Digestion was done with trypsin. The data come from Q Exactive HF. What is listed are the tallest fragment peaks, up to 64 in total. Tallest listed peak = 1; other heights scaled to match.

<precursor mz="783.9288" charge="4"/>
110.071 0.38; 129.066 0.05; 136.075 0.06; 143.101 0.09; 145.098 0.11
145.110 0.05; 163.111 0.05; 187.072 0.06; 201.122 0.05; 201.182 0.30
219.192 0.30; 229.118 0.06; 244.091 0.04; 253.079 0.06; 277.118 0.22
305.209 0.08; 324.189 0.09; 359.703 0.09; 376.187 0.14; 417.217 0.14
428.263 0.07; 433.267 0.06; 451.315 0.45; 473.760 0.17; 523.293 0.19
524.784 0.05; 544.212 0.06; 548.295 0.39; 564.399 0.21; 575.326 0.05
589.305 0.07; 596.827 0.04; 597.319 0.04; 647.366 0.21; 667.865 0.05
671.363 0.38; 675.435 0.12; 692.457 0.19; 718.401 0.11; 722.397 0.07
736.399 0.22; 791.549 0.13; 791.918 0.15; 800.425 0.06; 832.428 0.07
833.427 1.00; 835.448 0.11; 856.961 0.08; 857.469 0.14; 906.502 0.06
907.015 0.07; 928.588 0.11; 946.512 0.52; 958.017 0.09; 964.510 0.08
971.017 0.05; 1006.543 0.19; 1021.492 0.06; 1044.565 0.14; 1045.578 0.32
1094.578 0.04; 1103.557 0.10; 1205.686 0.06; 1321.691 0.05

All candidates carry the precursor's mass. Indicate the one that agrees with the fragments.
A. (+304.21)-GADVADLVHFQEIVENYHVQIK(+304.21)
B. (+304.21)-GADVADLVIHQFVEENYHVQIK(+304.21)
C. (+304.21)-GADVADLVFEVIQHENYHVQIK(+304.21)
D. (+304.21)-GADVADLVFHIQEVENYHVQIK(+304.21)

The answer is C.

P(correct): 0.99
Assignments:
m/z 110.071: Imm-H
m/z 136.075: Imm-Y
m/z 187.072: AD internal
m/z 201.122: DL-28 internal
m/z 229.118: DL internal
m/z 244.091: EN internal
m/z 277.118: FE internal
m/z 305.209: whole tag
m/z 376.187: VFE internal
m/z 433.267: b2
m/z 451.315: y1
m/z 544.212: HENY internal
m/z 548.295: b3
m/z 564.399: y2
m/z 647.366: b4
m/z 667.865: y8^2+
m/z 675.435: y3-17
m/z 692.457: y3
m/z 718.401: b5
m/z 736.399: y9^2+
m/z 791.918: y10-17^2+
m/z 800.425: y10^2+
m/z 833.427: b6
m/z 856.961: y11^2+
m/z 857.469: y11^2+ M+1
m/z 906.502: y12^2+
m/z 928.588: y5
m/z 946.512: b7
m/z 964.510: b15^2+
m/z 971.017: y13^2+
m/z 1044.565: y14^2+
m/z 1045.578: b8
m/z 1205.686: y7
m/z 1321.691: b10